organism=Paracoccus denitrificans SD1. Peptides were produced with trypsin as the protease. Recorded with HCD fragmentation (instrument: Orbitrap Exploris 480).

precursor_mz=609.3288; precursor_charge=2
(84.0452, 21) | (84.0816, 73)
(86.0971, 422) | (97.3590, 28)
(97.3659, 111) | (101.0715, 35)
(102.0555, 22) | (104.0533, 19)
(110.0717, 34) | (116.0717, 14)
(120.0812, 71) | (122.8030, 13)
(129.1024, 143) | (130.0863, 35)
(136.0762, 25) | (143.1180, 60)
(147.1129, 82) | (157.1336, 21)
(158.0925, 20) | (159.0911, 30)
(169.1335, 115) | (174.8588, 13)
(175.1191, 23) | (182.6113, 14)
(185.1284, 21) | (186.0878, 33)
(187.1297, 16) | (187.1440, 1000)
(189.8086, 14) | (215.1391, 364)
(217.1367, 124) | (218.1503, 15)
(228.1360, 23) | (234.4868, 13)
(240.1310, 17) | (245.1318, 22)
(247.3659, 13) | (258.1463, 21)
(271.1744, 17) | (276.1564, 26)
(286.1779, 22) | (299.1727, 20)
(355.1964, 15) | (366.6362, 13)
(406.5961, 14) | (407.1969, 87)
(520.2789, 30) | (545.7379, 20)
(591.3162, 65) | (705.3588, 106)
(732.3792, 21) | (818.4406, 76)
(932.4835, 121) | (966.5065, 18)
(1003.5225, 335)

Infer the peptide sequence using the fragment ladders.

The precursor at m/z 609.3288 with charge 2+ has a neutral mass of 1216.643 Da.

Reading the y ions from the C-terminus, with water plus a proton (19.018) as the start:
y1 147.1129: +128.0951 = K
y2 276.1564: +129.0435 = E
y3 407.1969: +131.0405 = M
y4 520.2789: +113.0820 = L/I
y5 591.3162: +71.0373 = A
y6 705.3588: +114.0426 = N
y7 818.4406: +113.0818 = L/I
y8 932.4835: +114.0429 = N
y9 1003.5225: +71.0390 = A
Spacing between the final y ion and MH+: 214.13 = a gap that fits L/I + T (order open)

Reading from the N-terminal end, the b series starts at a proton (1.007):
b2 215.1391: +214.1318 = a gap that fits L/I + T (order open)
b3 286.1779: +71.0388 = A

What the steps support is {214.1318}ANLNALMEK; they leave the rest open. Each L may be isoleucine.

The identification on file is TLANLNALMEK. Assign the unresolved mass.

- TL: calculated 214.132, observed 214.1318
Whole peptide: calculated 1216.649 Da, measured 1216.643.

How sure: very strong
Explained peaks: 147.1129 is y1, 276.1564 is y2, 407.1969 is y3, 520.2789 is y4, 591.3162 is y5, 705.3588 is y6, 818.4406 is y7, 932.4835 is y8, 1003.5225 is y9, 215.1391 is b2, 286.1779 is b3, 129.1024 is y1-H2O, 130.0863 is y1-NH3, 258.1463 is y2-H2O, 187.1440 is a2, 157.1336 is internal-LA-CO, 158.0925 is internal-AN-CO, 185.1284 is internal-LA, 186.0878 is internal-AN, 217.1367 is internal-LM-CO, 228.1360 is internal-NL, 245.1318 is internal-LM, 299.1727 is internal-LAN, 84.0452 is imm(E-H2O), 84.0816 is imm(K-NH3), 86.0971 is imm(L/I), 102.0555 is imm(E), 104.0533 is imm(M)